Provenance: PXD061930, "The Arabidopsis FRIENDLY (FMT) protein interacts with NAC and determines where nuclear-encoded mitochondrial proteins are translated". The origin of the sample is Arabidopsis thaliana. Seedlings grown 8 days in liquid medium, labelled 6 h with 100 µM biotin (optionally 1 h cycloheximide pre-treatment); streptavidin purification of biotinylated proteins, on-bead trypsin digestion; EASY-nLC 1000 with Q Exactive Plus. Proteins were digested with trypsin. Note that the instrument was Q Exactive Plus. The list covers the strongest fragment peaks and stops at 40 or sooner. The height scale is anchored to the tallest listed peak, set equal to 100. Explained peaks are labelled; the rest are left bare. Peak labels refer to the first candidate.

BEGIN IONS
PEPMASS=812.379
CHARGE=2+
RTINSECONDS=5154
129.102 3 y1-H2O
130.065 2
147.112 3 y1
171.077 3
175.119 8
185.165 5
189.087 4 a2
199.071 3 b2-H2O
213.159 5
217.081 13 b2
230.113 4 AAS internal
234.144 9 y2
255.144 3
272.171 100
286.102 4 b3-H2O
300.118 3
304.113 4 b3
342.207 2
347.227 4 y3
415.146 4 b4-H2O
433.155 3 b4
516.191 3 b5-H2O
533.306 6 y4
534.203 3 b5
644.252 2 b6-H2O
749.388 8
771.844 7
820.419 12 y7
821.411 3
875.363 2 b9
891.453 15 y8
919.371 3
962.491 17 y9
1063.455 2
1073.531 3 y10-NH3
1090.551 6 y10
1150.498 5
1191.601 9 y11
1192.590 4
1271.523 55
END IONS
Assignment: TDSETQAAASEWISK 0.99
Calculated mass: 1622.7424 Da
Matched intensity: 39%
Backbone bonds with an ion: 12 of 14
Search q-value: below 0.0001
Neutral mass: 1622.743 Da